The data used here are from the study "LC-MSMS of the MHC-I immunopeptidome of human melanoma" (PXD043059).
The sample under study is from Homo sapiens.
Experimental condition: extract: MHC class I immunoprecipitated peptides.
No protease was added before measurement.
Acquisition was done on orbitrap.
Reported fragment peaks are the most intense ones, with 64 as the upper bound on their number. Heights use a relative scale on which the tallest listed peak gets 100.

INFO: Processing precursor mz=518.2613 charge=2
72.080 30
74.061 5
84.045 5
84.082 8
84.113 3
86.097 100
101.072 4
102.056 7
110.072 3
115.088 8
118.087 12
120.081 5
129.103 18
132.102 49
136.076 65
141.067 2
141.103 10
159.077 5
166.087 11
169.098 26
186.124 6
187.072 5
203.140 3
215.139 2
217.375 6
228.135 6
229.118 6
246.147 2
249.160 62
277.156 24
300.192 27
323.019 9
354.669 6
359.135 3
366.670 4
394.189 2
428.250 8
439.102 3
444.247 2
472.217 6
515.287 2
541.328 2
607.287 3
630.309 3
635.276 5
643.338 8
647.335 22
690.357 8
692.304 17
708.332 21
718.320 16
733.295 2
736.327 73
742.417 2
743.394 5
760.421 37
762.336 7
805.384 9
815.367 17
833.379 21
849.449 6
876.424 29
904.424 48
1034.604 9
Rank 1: GEERYTPAI
ID confidence: 99%
PTMs: none | Formula: C45H70N12O16 | Calculated monoisotopic mass: 1034.5033 Da | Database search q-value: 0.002 | Order not shown by the fragments: G1-E2, E3-R4
Fragment annotation: 132.102 (y(1)); 203.140 (y(2)); 300.192 (y(3)); 849.449 (y(7)); 187.072 (b(2)); 472.217 (b(4)); 635.276 (b(5)); 736.327 (b(6)); 833.379 (b(7)); 904.424 (b(8)); 718.320 (b(6)-H2O); 815.367 (b(7)-H2O); 159.077 (a(2)); 607.287 (a(5)); 708.332 (a(6)); 805.384 (a(7)); 876.424 (a(8)); 141.103 (int. PA-CO); 169.098 (int. PA); 74.061 (Imm-T); 84.045 (Imm-E-H2O); 86.097 (Imm-L/I); 102.056 (Imm-E); 136.076 (Imm-Y)